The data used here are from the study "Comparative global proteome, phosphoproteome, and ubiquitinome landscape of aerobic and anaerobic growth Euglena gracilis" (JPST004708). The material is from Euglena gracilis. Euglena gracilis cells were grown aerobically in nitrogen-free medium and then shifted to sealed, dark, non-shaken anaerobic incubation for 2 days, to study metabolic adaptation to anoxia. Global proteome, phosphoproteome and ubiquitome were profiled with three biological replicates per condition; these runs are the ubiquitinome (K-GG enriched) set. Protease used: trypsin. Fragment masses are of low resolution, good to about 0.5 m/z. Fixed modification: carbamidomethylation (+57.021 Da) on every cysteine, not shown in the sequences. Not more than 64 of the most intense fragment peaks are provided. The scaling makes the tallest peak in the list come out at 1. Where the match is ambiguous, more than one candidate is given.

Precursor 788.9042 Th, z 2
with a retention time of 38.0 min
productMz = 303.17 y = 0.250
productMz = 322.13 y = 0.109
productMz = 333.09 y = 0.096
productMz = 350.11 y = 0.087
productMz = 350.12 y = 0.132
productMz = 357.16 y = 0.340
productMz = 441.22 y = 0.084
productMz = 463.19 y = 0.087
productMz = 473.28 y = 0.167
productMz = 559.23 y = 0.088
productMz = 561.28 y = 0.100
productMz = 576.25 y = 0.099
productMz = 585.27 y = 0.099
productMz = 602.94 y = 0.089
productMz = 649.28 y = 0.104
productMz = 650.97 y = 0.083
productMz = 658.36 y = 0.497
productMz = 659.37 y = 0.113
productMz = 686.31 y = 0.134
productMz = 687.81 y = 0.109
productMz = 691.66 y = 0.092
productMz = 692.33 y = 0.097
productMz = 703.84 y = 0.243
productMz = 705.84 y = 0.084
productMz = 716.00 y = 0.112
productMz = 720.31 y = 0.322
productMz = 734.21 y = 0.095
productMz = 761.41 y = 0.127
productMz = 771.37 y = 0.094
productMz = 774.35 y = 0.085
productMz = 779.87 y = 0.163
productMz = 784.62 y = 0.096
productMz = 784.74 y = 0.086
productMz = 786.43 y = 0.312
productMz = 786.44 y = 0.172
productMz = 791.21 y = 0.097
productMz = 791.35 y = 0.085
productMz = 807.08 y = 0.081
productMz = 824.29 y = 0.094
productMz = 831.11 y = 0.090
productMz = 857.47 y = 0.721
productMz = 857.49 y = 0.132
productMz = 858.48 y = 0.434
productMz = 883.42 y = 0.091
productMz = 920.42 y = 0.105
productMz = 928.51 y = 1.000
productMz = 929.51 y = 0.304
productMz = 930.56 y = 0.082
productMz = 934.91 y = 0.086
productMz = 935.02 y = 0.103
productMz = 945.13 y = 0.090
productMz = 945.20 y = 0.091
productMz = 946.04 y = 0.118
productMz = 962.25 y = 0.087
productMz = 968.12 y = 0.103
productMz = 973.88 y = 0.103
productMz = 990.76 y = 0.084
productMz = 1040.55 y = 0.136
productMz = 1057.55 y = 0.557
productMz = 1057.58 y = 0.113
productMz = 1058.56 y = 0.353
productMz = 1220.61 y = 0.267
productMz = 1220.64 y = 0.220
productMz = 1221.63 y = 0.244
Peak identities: y3 303.17 | b3 357.16 | y5 473.28 | b5 649.28 | y7 658.36 | y7 M+1 659.37 | a6 692.33 | y13++ 703.84 | b6 720.31 | parent-H2O++ 779.87 | y8 786.43 | b7 791.35 | y9 857.47 | y10 928.51 | y10 M+1 929.51 | y11-NH3 1040.55 | y11 1057.55 | y12 1220.61
Best hit: GIWYEAAQNAGIGVK, 99%
Modifications: none | Calculated mass: 1575.8045 Da | Precursor mass error: -6.8 ppm | Explained intensity: 51% | Backbone bonds with an ion: 9 of 14 | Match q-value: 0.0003 | Protein match: Chloroplast light-harvesting complex I protein (Lhca4, A8HPC1) | Location: 156-170 | Residues whose order the peaks leave open: G1-I2, N9-A10, G11-I12, G13-K15